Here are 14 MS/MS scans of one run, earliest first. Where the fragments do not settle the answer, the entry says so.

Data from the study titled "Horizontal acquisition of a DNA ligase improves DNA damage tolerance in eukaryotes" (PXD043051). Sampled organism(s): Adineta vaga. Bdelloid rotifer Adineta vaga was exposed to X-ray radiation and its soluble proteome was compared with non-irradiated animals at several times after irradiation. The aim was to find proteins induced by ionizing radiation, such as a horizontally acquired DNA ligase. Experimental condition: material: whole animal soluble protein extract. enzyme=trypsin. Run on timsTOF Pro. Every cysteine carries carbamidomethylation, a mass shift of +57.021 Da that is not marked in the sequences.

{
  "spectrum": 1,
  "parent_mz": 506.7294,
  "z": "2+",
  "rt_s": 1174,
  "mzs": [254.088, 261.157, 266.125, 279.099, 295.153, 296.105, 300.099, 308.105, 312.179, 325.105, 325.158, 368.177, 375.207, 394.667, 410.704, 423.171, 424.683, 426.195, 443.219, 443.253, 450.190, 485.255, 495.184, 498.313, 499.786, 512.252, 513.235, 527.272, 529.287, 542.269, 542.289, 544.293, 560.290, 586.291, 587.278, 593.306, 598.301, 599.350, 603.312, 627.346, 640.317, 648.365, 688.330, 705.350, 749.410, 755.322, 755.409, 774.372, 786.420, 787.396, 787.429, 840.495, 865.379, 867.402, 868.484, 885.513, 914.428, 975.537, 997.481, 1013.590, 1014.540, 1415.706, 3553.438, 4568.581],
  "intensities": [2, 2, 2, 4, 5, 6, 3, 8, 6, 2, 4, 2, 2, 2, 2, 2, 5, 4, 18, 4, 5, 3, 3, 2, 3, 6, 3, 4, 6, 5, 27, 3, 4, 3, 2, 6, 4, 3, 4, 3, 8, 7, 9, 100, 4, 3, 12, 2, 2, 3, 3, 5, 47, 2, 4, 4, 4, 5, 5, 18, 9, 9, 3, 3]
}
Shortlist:
#1 FCYVMHR (99%)
Assignments: {"705.350": "y5", "865.379": "y6", "542.289": "y4", "443.219": "y3", "688.330": "y5-NH3", "308.105": "b2", "312.179": "y2", "295.153": "y2-NH3", "424.683": "y6-NH3²⁺", "426.195": "y3-NH3", "368.177": "int VMH", "423.171": "int CYV"}

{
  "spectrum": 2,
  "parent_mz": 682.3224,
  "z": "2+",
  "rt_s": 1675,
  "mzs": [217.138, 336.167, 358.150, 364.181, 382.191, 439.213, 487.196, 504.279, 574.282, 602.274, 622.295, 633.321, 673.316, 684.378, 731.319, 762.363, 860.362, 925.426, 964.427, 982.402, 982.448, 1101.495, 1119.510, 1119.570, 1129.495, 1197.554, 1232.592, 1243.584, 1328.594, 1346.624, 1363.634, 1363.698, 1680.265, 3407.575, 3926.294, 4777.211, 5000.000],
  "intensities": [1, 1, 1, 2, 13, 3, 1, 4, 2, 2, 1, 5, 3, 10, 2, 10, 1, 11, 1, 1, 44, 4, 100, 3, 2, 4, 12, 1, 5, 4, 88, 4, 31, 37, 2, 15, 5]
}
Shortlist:
#1 MLHGYEESLER (99%)
Assignments: {"1119.510": "y9", "1363.634": "p", "982.448": "y8", "382.191": "b3", "1232.592": "y10", "925.426": "y7", "762.363": "y6", "633.321": "y5", "1101.495": "y9-H2O", "504.279": "y4", "673.316": "p-H2O²⁺", "439.213": "b4", "364.181": "b3-H2O", "602.274": "b5", "574.282": "a5", "731.319": "b6", "487.196": "int HGYE", "217.138": "a2", "860.362": "b7", "358.150": "int HGY"}

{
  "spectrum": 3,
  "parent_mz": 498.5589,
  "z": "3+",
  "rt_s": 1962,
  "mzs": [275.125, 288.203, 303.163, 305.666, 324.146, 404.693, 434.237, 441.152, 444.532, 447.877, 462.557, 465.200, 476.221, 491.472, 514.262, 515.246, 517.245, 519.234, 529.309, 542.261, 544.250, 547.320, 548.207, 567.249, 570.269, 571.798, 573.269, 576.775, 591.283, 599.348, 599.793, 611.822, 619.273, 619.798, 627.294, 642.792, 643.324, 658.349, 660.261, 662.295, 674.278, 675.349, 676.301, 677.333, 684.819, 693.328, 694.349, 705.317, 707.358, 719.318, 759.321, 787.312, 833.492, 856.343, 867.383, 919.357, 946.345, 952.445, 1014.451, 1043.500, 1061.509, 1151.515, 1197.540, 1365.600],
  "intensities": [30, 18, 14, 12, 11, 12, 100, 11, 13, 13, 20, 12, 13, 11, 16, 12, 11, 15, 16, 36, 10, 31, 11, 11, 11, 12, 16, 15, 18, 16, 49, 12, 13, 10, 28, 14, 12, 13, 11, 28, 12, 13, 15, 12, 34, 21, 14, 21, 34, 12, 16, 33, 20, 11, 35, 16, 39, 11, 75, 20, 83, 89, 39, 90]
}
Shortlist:
#1 GADVHFCCLGTTR (99%)
Assignments: {"434.237": "y4", "1365.600": "y11", "1151.515": "y9", "1014.451": "y8", "867.383": "y7", "707.358": "y6", "787.312": "b7", "547.320": "y5", "627.294": "b6", "759.321": "a7", "529.309": "y5-H2O", "567.249": "y9-H2O²⁺"}

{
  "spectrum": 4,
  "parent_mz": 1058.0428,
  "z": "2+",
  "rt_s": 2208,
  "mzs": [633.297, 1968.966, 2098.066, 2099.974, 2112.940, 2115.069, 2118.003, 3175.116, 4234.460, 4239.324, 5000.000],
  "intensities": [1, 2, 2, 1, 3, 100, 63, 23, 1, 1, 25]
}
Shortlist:
#1 VFDQIEQISKEHGDDVKK (60%)
#2 anything else (40%)
Assignments: {"2115.069": "p", "1968.966": "b17"}

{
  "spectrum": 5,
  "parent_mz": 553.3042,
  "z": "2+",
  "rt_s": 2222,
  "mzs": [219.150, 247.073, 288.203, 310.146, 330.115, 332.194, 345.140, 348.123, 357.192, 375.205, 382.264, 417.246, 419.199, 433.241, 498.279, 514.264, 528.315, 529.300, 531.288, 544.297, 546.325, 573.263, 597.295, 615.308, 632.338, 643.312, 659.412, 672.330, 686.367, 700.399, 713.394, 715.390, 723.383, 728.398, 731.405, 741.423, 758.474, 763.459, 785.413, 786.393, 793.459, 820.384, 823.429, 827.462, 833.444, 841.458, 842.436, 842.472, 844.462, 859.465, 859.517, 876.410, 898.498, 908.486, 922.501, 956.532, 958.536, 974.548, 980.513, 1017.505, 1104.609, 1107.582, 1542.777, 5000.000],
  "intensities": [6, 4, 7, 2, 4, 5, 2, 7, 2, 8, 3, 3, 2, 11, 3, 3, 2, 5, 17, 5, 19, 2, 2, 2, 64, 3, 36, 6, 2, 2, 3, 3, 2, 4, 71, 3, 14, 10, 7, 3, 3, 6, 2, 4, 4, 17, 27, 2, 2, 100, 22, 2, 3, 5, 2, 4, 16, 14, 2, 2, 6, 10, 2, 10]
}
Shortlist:
#1 MDTVILTGQK (99%)
Assignments: {"659.412": "y6", "859.517": "y8", "546.325": "y5", "974.548": "y9", "758.474": "y7", "433.241": "y4", "348.123": "b3", "332.194": "y3", "544.297": "p-H2O²⁺", "529.300": "y5-NH3", "330.115": "b3-H2O", "956.532": "y9-H2O", "247.073": "b2", "528.315": "y5-H2O"}

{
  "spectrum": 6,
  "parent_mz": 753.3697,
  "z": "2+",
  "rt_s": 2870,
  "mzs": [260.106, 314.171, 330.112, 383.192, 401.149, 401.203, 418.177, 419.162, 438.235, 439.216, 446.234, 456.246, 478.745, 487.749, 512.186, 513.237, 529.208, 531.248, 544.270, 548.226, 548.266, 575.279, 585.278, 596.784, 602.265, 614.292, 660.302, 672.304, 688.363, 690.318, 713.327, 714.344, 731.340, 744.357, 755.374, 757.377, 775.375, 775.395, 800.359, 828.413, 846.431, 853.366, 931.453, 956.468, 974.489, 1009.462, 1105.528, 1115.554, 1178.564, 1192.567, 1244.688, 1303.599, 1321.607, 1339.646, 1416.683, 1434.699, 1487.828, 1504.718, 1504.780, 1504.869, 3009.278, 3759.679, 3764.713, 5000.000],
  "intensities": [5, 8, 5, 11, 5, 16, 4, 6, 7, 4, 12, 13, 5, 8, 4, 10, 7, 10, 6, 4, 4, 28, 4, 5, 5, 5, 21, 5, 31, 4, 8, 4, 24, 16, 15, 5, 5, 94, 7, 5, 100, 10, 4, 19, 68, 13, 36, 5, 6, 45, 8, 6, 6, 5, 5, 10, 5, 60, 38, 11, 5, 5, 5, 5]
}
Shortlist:
#1 ALESMQASLEAEAR (99%)
Assignments: {"846.431": "y8", "775.395": "y7", "974.489": "y9", "1192.567": "y11", "1105.528": "y10", "688.363": "y6", "575.279": "y5", "731.340": "b7", "660.302": "b6", "744.357": "p-H2O²⁺", "401.203": "b4", "446.234": "y4", "383.192": "b4-H2O", "1434.699": "y13", "314.171": "b3", "487.749": "y9²⁺", "713.327": "b7-H2O", "800.359": "b8-H2O", "1303.599": "y12-H2O", "1321.607": "y12", "478.745": "y9-H2O²⁺", "757.377": "y7-H2O", "1416.683": "y13-H2O", "260.106": "int MQ", "828.413": "y8-H2O", "596.784": "y11²⁺", "931.453": "b9", "418.177": "int SMQA"}

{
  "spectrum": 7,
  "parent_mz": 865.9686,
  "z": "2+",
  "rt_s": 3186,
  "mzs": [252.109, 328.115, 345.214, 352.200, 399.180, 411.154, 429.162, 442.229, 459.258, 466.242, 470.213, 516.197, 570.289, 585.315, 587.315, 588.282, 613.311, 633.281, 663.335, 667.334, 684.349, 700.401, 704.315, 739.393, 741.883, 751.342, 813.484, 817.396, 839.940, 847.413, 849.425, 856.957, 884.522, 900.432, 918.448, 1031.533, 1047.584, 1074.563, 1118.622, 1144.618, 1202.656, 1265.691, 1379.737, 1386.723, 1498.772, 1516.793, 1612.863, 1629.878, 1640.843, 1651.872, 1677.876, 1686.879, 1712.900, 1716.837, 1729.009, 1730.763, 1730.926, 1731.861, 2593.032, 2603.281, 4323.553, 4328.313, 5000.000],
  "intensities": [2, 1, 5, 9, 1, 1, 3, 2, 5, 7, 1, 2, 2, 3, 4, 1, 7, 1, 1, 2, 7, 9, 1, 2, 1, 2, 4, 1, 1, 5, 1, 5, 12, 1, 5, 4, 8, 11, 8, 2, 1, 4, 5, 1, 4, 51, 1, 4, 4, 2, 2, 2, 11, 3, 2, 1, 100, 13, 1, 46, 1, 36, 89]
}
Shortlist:
#1 TIHNFAYAILQNPTK (99%)
Assignments: {"1730.926": "p", "1516.793": "y13", "884.522": "y8", "700.401": "y6", "352.200": "b3", "1047.584": "y9", "1118.622": "y10", "684.349": "b6", "613.311": "b5", "466.242": "b4", "856.957": "p-H2O²⁺", "345.214": "y3", "1379.737": "y12", "918.448": "b8", "847.413": "b7", "459.258": "y4", "1031.533": "b9", "813.484": "y7", "1265.691": "y11", "1498.772": "y13-H2O", "1629.878": "y14", "587.315": "y5", "585.315": "a5", "1144.618": "b10", "442.229": "y4-NH3", "570.289": "y5-NH3", "470.213": "int HNFA", "399.180": "int HNF", "1386.723": "b12", "1612.863": "y14-NH3", "900.432": "b8-H2O"}

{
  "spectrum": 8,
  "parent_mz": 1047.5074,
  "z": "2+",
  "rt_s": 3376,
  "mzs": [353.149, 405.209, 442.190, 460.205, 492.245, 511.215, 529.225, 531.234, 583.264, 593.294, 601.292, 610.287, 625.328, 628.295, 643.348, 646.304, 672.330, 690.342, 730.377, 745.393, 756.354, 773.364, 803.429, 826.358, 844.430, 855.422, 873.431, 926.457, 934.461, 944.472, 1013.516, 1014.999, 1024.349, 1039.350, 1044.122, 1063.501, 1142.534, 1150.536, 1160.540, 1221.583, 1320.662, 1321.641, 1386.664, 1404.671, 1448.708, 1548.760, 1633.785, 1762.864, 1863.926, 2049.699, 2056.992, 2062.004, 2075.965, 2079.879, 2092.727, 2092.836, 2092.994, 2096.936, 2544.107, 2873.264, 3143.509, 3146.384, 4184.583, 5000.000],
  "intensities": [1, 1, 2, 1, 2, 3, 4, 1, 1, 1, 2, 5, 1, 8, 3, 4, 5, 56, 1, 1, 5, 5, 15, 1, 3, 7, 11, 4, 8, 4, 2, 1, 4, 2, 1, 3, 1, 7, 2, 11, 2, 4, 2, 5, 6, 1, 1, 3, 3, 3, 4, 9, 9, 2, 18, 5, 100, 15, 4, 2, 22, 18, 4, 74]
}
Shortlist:
#1 ETTGASVQVASEMLPTSTER (99%)
Assignments: {"690.342": "y6", "803.429": "y7", "873.431": "b9", "1221.583": "y11", "934.461": "y8", "628.295": "b7-H2O", "1150.536": "y10", "855.422": "b9-H2O", "1448.708": "y13", "1404.671": "b14", "672.330": "y6-H2O", "756.354": "b8-H2O", "646.304": "b7", "529.225": "b6-H2O", "944.472": "b10", "926.457": "b10-H2O", "1063.501": "y9", "1863.926": "y18", "1762.864": "y17", "844.430": "y16-H2O²⁺", "442.190": "b5-H2O", "1386.664": "b14-H2O", "1160.540": "b12", "1320.662": "y12", "492.245": "y4", "1142.534": "b12-H2O", "460.205": "b5", "405.209": "y3", "593.294": "y5"}

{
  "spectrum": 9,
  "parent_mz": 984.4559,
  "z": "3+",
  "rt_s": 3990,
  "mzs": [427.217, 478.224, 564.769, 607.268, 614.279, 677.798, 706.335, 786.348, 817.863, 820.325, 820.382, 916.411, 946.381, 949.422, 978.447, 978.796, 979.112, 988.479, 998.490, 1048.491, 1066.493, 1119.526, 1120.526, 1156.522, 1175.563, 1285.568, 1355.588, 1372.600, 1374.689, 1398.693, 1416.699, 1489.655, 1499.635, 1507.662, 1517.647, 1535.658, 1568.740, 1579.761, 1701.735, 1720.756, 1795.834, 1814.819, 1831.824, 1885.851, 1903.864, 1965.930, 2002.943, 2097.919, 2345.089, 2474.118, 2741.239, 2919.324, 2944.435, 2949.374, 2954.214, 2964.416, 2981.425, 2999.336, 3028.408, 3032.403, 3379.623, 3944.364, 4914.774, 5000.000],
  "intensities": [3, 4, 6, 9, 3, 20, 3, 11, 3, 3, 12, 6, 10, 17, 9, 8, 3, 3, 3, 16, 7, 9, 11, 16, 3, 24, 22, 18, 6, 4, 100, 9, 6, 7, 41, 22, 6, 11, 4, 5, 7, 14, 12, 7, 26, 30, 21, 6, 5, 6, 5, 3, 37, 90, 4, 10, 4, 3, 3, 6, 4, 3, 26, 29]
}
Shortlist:
#1 NTGAHFATCPVESYPSIAVENVEDSTR (90%)
Assignments: {"1416.699": "y13", "1517.647": "b14-H2O", "1903.864": "b18", "1285.568": "b12", "1535.658": "b14", "2002.943": "b19", "677.798": "b13-H2O²⁺", "1372.600": "b13", "949.422": "y8", "1156.522": "b11", "1048.491": "y9", "1814.819": "b17-H2O", "820.382": "y7", "1120.526": "y10 M+1", "1579.761": "y14", "1119.526": "y10", "978.447": "p-H2O³⁺", "607.268": "y5", "1066.493": "b20²⁺", "1885.851": "b18-H2O", "1795.834": "y16", "1507.662": "a14", "2474.118": "b23", "2345.089": "b22", "1701.735": "b16-H2O", "478.224": "y4", "1398.693": "y13-H2O", "706.335": "y6"}

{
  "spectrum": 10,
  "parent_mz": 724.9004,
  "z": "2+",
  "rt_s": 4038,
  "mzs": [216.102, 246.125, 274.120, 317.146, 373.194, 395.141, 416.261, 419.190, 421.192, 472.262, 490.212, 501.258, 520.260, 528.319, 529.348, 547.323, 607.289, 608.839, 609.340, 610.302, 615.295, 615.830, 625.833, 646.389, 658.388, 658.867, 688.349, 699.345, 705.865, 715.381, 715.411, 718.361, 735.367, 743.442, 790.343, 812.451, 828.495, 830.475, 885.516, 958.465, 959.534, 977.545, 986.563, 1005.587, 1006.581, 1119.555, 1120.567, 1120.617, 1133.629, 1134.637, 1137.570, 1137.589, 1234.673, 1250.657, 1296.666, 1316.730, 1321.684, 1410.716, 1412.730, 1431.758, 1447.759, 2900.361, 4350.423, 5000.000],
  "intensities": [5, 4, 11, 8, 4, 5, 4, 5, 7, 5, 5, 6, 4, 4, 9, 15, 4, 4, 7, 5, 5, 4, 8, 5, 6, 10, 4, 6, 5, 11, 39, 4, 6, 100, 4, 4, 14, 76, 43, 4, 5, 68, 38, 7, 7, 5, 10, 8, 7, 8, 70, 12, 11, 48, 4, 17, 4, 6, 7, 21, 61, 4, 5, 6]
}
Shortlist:
#1 VVLCFSPVGTTLR (99%)
Assignments: {"743.442": "y7", "830.475": "y8", "1137.570": "y10", "977.545": "y9", "1250.657": "y11", "547.323": "y5", "274.120": "int LC", "625.833": "y11²⁺", "421.192": "int LCF", "646.389": "y6", "395.141": "int CFS", "472.262": "b4", "959.534": "y9-H2O", "1119.555": "y10-H2O", "373.194": "int VLC", "688.349": "b6-H2O", "246.125": "int LC-CO", "520.260": "int VLCF"}

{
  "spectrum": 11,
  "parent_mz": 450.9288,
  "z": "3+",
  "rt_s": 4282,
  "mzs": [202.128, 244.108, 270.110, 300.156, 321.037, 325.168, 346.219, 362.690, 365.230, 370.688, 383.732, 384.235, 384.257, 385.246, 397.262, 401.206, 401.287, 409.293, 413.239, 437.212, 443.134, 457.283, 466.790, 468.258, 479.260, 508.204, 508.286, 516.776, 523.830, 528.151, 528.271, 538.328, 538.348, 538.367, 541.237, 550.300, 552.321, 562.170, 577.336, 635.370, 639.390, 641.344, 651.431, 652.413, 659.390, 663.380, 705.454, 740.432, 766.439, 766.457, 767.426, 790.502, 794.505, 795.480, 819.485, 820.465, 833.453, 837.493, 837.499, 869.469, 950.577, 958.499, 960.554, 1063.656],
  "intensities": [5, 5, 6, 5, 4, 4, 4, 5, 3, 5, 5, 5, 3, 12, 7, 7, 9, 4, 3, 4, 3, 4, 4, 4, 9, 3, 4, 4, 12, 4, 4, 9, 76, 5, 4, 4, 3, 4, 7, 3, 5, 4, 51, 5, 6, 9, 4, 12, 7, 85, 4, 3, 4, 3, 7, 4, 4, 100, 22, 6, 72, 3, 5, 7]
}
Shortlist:
#1 ATDILADIHLLR (99%)
Assignments: {"837.493": "y7", "766.457": "y6", "538.348": "y4", "950.577": "y8", "651.431": "y5", "401.287": "y3", "479.260": "int DIHL", "401.206": "b4", "819.485": "y7-H2O", "1063.656": "y9", "270.110": "b3-H2O", "300.156": "int LAD", "383.732": "y6²⁺", "466.790": "y8-H2O²⁺", "437.212": "int ADIH", "820.465": "y7-NH3", "384.257": "y3-NH3", "413.239": "int DILA"}

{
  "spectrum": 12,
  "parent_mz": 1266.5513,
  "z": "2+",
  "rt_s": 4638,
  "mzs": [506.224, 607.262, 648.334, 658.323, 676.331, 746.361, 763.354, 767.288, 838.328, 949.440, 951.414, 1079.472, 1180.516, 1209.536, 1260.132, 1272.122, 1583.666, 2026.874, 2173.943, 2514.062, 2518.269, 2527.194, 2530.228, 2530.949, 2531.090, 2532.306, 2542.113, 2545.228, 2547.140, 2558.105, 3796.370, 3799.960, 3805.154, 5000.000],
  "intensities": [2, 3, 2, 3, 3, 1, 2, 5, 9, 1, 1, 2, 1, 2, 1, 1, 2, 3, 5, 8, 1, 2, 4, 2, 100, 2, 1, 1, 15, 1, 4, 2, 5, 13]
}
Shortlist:
#1 DGSVFGLSWSNDSTQLACGCGTGR (90%)
Assignments: {"838.328": "y8", "767.288": "y7", "2173.943": "y20", "676.331": "b7", "658.323": "b7-H2O", "2026.874": "y19", "607.262": "y6", "648.334": "a7", "1079.472": "y10", "763.354": "b8", "506.224": "b5", "1583.666": "y15", "949.440": "b9", "1180.516": "y11", "951.414": "y9"}

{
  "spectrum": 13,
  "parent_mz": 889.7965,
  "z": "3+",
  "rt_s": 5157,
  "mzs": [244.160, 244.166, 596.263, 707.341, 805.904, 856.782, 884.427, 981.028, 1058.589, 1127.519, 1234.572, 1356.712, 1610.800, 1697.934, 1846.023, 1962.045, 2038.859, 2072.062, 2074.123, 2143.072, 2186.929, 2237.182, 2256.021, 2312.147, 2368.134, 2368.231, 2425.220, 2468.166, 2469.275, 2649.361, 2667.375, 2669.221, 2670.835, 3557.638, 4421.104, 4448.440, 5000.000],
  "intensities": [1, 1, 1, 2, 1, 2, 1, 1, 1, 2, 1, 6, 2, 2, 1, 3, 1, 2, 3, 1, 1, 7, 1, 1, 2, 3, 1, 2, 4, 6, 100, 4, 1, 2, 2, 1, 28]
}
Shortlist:
#1 TPTMYLDFTLKPNSPVFTQEIPK (90%)
Assignments: {"2667.375": "p", "2237.182": "y19", "1356.712": "y12", "2469.275": "y21", "2368.231": "y20", "2074.123": "y18", "707.341": "b6", "1846.023": "y16", "981.028": "y17²⁺", "1058.589": "y9", "244.166": "y2"}

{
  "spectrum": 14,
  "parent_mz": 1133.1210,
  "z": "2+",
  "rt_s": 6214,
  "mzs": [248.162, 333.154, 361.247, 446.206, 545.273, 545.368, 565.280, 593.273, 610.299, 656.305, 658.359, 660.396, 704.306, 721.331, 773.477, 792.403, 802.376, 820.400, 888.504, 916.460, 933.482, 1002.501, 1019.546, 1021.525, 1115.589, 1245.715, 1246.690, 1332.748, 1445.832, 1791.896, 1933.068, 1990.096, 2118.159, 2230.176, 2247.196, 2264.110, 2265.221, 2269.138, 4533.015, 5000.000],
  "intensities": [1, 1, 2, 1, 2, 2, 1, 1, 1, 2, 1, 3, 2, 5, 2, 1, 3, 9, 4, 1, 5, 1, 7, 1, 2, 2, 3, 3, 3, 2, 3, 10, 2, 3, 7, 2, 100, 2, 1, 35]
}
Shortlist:
#1 FQGPYQILSLLMDVDALITK (90%)
Assignments: {"2265.221": "p", "1990.096": "y18", "721.331": "b6", "660.396": "y6", "1933.068": "y17", "361.247": "y3", "545.368": "y5", "704.306": "b6-NH3", "2118.159": "y19", "1791.896": "b16", "593.273": "b5", "333.154": "b3", "565.280": "a5", "248.162": "y2"}